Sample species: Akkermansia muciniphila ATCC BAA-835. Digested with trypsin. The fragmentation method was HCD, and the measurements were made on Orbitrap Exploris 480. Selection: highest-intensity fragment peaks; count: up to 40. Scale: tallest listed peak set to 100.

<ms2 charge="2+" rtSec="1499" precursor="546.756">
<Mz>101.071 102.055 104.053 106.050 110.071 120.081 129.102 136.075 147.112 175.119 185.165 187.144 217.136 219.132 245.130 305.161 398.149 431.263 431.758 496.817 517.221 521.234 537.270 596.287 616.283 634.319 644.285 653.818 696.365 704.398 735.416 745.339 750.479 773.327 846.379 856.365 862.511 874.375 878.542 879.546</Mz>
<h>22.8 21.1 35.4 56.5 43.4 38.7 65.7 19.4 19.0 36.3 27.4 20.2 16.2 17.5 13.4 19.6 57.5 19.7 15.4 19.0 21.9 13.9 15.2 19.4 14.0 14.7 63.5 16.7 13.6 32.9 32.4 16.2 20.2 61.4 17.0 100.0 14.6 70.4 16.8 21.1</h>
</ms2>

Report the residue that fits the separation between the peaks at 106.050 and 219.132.
For a gap of 113.082, the match is leucine or isoleucine (L/I), with residue mass 113.084.

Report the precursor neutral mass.
The calculation (m/z − 1.00728) × 2 returns 1091.497 Da.

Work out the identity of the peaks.
y(1) +S: 106.050
y(2) +L: 219.132
b(3) +MEH: 398.149
b(5) +FV: 644.285
b(6) +E: 773.327
b(7) +T: 874.375
b(7)-H2O: 856.365
a(7): 846.379
imm E: 102.055
imm M: 104.053
imm H: 110.071
imm F: 120.081

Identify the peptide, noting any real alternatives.
MEHFVETLS (prob. 0.99)